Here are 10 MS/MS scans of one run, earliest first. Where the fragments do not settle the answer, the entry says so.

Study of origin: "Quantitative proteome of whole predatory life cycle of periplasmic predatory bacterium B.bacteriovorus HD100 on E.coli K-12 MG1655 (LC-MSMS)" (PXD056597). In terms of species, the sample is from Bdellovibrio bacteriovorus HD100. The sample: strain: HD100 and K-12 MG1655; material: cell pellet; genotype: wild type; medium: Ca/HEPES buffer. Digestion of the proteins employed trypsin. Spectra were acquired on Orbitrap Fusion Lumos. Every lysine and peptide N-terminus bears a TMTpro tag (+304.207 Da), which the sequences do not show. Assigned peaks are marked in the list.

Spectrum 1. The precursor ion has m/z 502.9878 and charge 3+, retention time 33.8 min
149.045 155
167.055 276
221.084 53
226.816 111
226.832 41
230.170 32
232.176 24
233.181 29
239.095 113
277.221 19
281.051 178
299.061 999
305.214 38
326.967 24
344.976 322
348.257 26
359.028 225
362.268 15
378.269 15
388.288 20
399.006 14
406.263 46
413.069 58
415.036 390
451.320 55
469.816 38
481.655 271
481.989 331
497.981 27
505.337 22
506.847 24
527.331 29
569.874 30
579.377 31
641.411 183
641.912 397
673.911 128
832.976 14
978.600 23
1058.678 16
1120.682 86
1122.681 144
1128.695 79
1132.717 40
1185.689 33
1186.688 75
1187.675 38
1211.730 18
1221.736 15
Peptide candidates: none found
Measured neutral mass: 1505.942 Da

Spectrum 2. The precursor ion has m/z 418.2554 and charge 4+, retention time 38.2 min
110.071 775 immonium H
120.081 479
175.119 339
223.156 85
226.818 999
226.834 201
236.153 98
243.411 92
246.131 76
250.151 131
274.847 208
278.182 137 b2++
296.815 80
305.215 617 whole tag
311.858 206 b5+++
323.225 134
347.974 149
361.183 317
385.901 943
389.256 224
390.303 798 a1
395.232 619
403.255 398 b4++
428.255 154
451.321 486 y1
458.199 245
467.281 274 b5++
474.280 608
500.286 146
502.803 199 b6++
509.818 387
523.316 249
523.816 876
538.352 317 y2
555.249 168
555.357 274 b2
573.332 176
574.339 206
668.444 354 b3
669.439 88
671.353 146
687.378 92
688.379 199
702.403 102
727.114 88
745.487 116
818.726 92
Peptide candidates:
#1 LHLHQAQSK, strong
Elemental formula: C62[13C]14H126N18[15N]4O19; Theoretical neutral mass: 1668.9921 Da; Precursor error: +0.3 ppm; Intensity explained: 34%; Cleavages seen: 7 of 8; Measured neutral mass: 1668.992 Da

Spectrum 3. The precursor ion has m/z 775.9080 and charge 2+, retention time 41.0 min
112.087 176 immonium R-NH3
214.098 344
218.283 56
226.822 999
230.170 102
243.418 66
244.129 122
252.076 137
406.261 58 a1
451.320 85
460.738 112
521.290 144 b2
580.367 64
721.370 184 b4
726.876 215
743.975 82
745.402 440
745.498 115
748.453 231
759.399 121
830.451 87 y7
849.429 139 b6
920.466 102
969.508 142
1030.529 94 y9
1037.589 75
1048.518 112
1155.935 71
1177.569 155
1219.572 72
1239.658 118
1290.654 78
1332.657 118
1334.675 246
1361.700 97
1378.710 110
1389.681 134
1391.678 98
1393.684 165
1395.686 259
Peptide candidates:
#1 ESAEAGEREIR, moderate
Measured neutral mass: 1549.801 Da

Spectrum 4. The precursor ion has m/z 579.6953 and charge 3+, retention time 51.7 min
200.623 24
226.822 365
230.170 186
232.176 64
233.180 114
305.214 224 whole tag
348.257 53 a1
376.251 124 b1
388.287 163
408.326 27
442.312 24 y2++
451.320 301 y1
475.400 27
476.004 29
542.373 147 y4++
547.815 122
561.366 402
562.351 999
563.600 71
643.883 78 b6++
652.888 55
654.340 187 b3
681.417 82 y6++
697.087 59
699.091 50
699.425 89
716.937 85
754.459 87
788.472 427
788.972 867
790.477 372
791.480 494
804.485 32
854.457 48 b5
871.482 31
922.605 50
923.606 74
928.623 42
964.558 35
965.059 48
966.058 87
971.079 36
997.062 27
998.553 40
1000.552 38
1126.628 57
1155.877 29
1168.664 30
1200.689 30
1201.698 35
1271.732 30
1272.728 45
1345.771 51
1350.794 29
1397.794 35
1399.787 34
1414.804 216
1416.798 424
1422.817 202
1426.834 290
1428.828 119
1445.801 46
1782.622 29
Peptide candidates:
#1 AYDSLKK, weak
Measured neutral mass: 1736.064 Da

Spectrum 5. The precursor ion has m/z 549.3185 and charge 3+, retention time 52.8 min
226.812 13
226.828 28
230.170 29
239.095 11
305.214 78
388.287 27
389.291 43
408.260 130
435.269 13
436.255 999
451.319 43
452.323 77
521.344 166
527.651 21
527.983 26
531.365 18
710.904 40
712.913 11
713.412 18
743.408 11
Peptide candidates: no confident match
Measured neutral mass: 1644.934 Da

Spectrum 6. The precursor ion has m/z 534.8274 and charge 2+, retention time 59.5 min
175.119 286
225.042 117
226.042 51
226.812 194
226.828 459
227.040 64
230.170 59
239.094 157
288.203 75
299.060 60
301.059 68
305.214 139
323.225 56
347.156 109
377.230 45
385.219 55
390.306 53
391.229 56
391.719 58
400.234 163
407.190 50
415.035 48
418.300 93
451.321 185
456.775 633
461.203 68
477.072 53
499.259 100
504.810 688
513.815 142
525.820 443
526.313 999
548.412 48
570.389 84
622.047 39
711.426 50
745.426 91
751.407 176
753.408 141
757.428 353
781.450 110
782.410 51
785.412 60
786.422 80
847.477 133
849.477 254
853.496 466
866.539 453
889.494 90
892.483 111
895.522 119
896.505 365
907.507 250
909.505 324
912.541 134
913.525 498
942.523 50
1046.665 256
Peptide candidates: no reliable match
Measured neutral mass: 1067.640 Da

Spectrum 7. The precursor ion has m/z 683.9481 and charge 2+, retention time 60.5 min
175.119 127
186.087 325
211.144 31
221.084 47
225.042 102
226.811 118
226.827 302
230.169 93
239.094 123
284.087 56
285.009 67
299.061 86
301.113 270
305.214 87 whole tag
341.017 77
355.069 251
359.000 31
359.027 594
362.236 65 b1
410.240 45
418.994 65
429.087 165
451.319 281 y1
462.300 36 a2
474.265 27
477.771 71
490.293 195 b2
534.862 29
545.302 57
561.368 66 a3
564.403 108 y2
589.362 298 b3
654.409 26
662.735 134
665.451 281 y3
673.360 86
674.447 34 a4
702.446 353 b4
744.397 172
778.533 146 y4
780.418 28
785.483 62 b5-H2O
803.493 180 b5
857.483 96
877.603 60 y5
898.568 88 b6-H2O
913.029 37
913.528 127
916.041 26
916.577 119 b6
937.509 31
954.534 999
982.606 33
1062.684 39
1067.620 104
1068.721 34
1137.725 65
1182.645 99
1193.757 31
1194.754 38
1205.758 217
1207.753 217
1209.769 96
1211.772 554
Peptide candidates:
#1 GQVITLK, weak
#2 GQVITIK, weak
Measured neutral mass: 1365.882 Da

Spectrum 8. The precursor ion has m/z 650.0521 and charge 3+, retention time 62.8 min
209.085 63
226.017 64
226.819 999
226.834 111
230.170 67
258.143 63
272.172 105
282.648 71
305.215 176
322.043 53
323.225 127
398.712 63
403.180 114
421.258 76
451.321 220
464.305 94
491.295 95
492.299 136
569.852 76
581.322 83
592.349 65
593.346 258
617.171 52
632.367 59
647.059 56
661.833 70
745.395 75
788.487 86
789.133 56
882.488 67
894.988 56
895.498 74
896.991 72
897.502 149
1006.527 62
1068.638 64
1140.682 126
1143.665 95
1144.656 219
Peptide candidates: unassigned
Measured neutral mass: 1947.134 Da

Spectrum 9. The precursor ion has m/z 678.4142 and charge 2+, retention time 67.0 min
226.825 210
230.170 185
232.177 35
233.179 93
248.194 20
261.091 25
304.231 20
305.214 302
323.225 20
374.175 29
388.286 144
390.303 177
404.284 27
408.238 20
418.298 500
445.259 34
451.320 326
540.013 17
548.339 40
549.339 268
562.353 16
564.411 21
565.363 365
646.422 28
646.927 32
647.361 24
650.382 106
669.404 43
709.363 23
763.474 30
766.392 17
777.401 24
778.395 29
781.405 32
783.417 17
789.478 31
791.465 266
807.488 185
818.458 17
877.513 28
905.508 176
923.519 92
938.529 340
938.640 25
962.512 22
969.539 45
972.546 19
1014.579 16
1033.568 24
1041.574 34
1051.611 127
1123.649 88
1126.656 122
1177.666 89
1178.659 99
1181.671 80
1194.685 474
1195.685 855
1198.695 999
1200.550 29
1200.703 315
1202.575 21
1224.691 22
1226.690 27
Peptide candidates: unassigned
Measured neutral mass: 1354.814 Da

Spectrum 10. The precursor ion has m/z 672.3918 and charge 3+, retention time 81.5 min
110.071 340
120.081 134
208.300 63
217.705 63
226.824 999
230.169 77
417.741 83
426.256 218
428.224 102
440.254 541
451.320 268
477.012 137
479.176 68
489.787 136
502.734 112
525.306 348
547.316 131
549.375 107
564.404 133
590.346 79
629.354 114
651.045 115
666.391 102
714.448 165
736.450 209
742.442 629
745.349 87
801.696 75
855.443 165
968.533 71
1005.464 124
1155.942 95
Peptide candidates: not identified
Measured neutral mass: 2014.154 Da